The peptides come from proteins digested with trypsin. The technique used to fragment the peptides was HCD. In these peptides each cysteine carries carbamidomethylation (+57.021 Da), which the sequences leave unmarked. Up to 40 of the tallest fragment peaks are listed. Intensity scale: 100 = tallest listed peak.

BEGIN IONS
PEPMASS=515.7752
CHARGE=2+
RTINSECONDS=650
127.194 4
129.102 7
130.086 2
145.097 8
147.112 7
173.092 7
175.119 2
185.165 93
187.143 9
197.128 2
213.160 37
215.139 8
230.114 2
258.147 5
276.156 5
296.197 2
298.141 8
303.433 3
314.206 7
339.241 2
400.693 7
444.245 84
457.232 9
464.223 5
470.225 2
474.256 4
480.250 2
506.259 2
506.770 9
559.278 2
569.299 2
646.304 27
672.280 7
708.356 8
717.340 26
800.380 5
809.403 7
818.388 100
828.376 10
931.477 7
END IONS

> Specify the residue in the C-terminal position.
Lysine, written K.

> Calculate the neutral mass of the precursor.
(m/z − 1.00728) × 2 = 1029.536 Da.

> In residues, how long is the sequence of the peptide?
It has 10 residues.

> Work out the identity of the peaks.
147.112 is y1+ +K, 276.156 is y2+ +E, 444.245 is y4+ +PA, 559.278 is y5+ +D, 646.304 is y6+ +S, 717.340 is y7+ +A, 818.388 is y8+ +T, 931.477 is y9+ +L, 213.160 is b2+ +VL, 314.206 is b3+ +T, 129.102 is y1-H2O+, 130.086 is y1-NH3+, 258.147 is y2-H2O+, 800.380 is y8-H2O+, 400.693 is y8-H2O++, 457.232 is y9-H2O++, 296.197 is b3-H2O+, 569.299 is b6-H2O+, 185.165 is a2+, 506.770 is precursor-H2O++, 145.097 is int TA-CO, 173.092 is int TA, 187.143 is int LT-CO, 197.128 is int LT-H2O, 215.139 is int LT, 298.141 is int PAE

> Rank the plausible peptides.
1) VLTASDPAEK [99%]

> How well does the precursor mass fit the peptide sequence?
The m/z calculates to 515.7744, so the error is +1.6 ppm.